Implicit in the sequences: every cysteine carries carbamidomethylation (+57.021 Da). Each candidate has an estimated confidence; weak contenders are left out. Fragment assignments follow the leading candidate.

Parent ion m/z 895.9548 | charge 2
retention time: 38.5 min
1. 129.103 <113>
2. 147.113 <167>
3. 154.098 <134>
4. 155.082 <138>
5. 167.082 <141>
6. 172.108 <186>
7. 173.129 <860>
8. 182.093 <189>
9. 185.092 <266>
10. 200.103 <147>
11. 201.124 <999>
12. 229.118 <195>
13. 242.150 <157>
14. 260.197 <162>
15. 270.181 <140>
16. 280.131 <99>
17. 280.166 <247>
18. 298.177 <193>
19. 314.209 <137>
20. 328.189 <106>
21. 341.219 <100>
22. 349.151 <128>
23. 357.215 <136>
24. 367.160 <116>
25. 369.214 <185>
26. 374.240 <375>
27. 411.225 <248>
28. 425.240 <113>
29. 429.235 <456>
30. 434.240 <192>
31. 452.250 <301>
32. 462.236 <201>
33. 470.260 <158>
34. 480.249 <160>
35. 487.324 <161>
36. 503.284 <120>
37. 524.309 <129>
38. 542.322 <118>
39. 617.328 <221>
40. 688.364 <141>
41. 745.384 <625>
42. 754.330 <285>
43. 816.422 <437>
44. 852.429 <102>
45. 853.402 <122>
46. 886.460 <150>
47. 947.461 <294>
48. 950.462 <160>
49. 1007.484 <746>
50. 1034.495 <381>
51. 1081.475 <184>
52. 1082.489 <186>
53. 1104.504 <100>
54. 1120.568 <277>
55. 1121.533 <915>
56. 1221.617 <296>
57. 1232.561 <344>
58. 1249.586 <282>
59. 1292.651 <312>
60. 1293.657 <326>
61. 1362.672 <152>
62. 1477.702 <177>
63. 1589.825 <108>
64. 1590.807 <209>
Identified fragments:
* 129.103 = y(1)-H2O
* 147.113 = y(1)
* 173.129 = a(2)
* 200.103 = internal-AGA
* 201.124 = b(2)
* 229.118 = internal-LD
* 242.150 = internal-LQ
* 260.197 = y(2)
* 314.209 = b(3)
* 328.189 = internal-VLD
* 357.215 = y(3)-NH3
* 374.240 = y(3)
* 411.225 = b(4)-H2O
* 429.235 = b(4)
* 470.260 = internal-LDLQ
* 503.284 = y(4)
* 524.309 = b(5)-H2O
* 542.322 = b(5)
* 617.328 = y(5)
* 688.364 = y(6)
* 745.384 = y(7)
* 816.422 = y(8)
* 947.461 = y(9)
* 1034.495 = y(10)
* 1104.504 = y(11)-NH3
* 1121.533 = y(11)
* 1232.561 = y(12)-NH3
* 1249.586 = y(12)
* 1362.672 = y(13)
* 1477.702 = y(14)
Assignment: TVLDLQSSMAGANENLK (0.99)
Calculated monoisotopic mass: 1789.8880 Da
Precursor mass error: +3.9 ppm
From protein: EMILIN-2 (EMILIN2, A0A0B8RTQ8)
Position in protein: 119-135
Species: Sus scrofa
Precursor neutral mass: 1789.895 Da
Residues whose order the peaks leave open: T1-V2

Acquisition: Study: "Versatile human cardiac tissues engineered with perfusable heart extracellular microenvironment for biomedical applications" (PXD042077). The sample is from Sus scrofa domesticus. Porcine hearts decellularized and processed to ECM hydrogel; bottom-up proteomics digestion; LC-MS/MS on Q Exactive HF. Conditions of this sample: material: decellularized heart extracellular matrix hydrogel. Proteins were digested with trypsin. Mass spectrometer: Q Exactive HF. Fragmentation method: HCD.